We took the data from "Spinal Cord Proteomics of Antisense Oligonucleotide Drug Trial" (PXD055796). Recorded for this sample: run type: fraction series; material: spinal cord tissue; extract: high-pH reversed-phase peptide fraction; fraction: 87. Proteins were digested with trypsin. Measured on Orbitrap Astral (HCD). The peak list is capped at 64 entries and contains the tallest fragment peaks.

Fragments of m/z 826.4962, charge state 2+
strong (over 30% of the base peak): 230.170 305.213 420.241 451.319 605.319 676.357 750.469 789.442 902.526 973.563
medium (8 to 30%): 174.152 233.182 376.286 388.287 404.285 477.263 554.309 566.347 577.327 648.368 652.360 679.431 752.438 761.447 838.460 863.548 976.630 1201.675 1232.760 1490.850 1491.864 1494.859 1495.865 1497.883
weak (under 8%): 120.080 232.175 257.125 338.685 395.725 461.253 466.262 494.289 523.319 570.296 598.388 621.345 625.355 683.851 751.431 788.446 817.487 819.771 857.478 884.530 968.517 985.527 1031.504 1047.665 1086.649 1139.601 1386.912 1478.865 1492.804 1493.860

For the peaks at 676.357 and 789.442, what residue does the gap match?
A difference of 113.085 is observed; it matches leucine or isoleucine (L/I), residue mass 113.084.

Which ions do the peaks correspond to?
- 257.13: GQA internal
- 305.21: intact tag
- 420.24: b1
- 451.32: y1
- 477.26: b2
- 566.35: y2
- 577.33: a3
- 605.32: b3
- 648.37: a4
- 676.36: b4
- 679.43: y3
- 750.47: y4
- 761.45: a5
- 789.44: b5
- 817.49: p-18^2+
- 863.55: y5
- 902.53: b6
- 973.56: b7
- 976.63: y6
- 1047.67: y7
- 1086.65: b8
- 1201.68: b9
- 1232.76: y9

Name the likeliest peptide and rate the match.
(tmtpro)-N(deam)GQALLALDK(tmtpro) (99%)

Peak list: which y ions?
y1, y2, y3, y4, y5, y6, y7 and y9.